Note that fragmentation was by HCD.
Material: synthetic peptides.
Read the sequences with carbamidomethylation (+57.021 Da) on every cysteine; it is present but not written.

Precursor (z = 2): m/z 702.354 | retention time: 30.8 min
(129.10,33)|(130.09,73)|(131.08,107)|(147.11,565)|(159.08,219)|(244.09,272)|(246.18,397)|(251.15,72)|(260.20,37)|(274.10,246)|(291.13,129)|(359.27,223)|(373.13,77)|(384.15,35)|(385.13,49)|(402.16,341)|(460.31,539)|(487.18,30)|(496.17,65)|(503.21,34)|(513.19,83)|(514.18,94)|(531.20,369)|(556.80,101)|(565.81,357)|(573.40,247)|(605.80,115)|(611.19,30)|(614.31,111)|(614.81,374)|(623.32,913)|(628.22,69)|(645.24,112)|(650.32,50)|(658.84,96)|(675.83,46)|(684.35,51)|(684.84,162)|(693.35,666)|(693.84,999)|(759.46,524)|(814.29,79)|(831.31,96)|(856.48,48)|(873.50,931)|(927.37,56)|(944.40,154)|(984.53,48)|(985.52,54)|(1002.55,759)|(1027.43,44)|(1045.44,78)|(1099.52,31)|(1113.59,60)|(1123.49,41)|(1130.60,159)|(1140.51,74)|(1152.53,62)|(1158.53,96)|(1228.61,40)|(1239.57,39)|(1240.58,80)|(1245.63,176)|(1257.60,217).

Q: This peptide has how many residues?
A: It has 13 residues.

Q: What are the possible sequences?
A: SADQENGEITLVK [near certain, 99%]

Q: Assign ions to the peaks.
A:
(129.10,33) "y_1-H2O"|(130.09,73) "y_1-NH3"|(131.08,107) "a_2"|(147.11,565) "y_1"|(159.08,219) "b_2"|(244.09,272) "internal-DQ"|(246.18,397) "y_2"|(251.15,72) "?"|(260.20,37) "?"|(274.10,246) "b_3"|(291.13,129) "?"|(359.27,223) "y_3"|(373.13,77) "internal-DQE"|(384.15,35) "b_4-H2O"|(385.13,49) "b_4-NH3"|(402.16,341) "b_4"|(460.31,539) "y_4"|(487.18,30) "internal-DQEN"|(496.17,65) "?"|(503.21,34) "a_5"|(513.19,83) "b_5-H2O"|(514.18,94) "b_5-NH3"|(531.20,369) "b_5"|(556.80,101) "y_10-H2O²⁺"|(565.81,357) "y_10²⁺"|(573.40,247) "y_5"|(605.80,115) "?"|(611.19,30) "?"|(614.31,111) "y_11-H2O²⁺"|(614.81,374) "y_11-NH3²⁺"|(623.32,913) "y_11²⁺"|(628.22,69) "b_6-NH3"|(645.24,112) "?"|(650.32,50) "y_12-NH3²⁺"|(658.84,96) "y_12²⁺"|(675.83,46) "?"|(684.35,51) "?"|(684.84,162) "?"|(693.35,666) "p-H2O²⁺"|(693.84,999) "p-NH3²⁺"|(759.46,524) "y_7"|(814.29,79) "b_8-NH3"|(831.31,96) "b_8"|(856.48,48) "y_8-NH3"|(873.50,931) "y_8"|(927.37,56) "b_9-NH3"|(944.40,154) "b_9"|(984.53,48) "y_9-H2O"|(985.52,54) "y_9-NH3"|(1002.55,759) "y_9"|(1027.43,44) "b_10-H2O"|(1045.44,78) "b_10"|(1099.52,31) "?"|(1113.59,60) "y_10-NH3"|(1123.49,41) "?"|(1130.60,159) "y_10"|(1140.51,74) "b_11-H2O"|(1152.53,62) "?"|(1158.53,96) "b_11"|(1228.61,40) "y_11-NH3"|(1239.57,39) "?"|(1240.58,80) "?"|(1245.63,176) "y_11"|(1257.60,217) "b_12".

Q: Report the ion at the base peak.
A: Ion: p-NH3²⁺. m/z: 693.84. Corresponds to the whole peptide after loss of ammonia.